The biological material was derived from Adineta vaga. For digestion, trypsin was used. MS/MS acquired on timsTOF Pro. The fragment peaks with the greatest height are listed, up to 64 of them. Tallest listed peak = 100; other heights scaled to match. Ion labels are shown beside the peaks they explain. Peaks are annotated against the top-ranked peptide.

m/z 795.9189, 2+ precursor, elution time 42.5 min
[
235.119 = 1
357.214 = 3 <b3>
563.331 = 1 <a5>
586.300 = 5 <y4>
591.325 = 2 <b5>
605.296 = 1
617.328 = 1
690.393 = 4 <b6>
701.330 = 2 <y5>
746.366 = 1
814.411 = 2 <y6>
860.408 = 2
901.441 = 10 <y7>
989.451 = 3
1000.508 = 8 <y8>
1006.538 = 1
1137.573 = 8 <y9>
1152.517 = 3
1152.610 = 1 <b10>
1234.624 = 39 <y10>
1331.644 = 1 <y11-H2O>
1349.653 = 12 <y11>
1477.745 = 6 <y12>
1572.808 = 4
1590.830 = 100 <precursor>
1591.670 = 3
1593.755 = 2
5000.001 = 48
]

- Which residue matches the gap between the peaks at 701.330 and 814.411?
  Observed 113.081, residue mass 113.084, matched to leucine or isoleucine (L/I).

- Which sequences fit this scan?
  IKDPHVSLDFYTR, confident

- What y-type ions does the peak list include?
  y4, y5, y6, y7, y8, y9, y10, y11 and y12.

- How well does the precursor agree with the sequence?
  Theory gives m/z 795.9174; the error is then +1.9 ppm.

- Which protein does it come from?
  lactoylglutathione lyase (BJG266_LOCUS39304, A0A816CQG8, Adineta steineri), residues 94 to 106 (shared; other genes: 2).